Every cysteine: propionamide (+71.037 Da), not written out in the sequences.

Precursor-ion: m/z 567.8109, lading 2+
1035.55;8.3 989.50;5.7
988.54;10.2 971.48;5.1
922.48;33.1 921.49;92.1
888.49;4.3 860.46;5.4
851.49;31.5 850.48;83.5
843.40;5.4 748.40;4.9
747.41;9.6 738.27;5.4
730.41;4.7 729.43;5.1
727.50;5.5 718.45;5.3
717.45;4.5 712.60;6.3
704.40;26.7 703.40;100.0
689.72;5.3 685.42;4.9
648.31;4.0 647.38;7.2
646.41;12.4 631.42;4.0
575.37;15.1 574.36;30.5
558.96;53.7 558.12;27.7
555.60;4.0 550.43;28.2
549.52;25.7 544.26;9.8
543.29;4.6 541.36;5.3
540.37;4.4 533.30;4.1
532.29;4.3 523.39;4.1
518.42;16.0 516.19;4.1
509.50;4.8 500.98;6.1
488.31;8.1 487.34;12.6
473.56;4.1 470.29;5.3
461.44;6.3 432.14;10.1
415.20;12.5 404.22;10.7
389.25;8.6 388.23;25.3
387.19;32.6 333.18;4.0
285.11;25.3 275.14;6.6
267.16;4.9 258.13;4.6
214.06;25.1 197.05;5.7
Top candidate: VNAFESVLQK (confident)
Modifications: none | Chemical formula: C51H83N13O16 | Precursor error: -0.7 ppm | Intensity explained: 75% | Bond coverage: 9 of 9 | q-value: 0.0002 | Order not shown by the fragments: none
Annotation:
197.05	b_2-NH3
214.06	b_2
258.13	y_2-NH3
267.16	b_3-H2O
275.14	y_2
285.11	b_3
388.23	y_3
389.25	y_3 13C
404.22	a_4
415.20	b_4-NH3
432.14	b_4
461.44	y_8++
470.29	y_4-NH3
487.34	y_4
518.42	y_9++
543.29	b_5-H2O
544.26	b_5-NH3
558.96	precursor-H2O++
574.36	y_5
575.37	y_5 13C
648.31	b_6
685.42	y_6-H2O
703.40	y_6
704.40	y_6 13C
729.43	b_7-H2O
747.41	b_7
748.40	b_7 13C
843.40	b_8-NH3
850.48	y_7
851.49	y_7 13C
860.46	b_8
921.49	y_8
922.48	y_8 13C
971.48	b_9-NH3
988.54	b_9
989.50	b_9 13C
1035.55	y_9

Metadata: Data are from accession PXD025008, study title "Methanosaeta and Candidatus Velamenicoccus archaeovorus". The sample: run type: fraction series; organism: Methanosaeta and Candidatus Velamenicoccus archaeovorus (enrichment culture); material: cells; medium: methanogenic medium with limonene as carbon source; extract: 10 000 S pellet (10kS cells); fraction: gel slice 04. The digest was prepared with trypsin. Tandem mass spectra were obtained on LTQ Orbitrap Velos by means of CID fragmentation. MS2 resolution: low (0.5 m/z tolerance).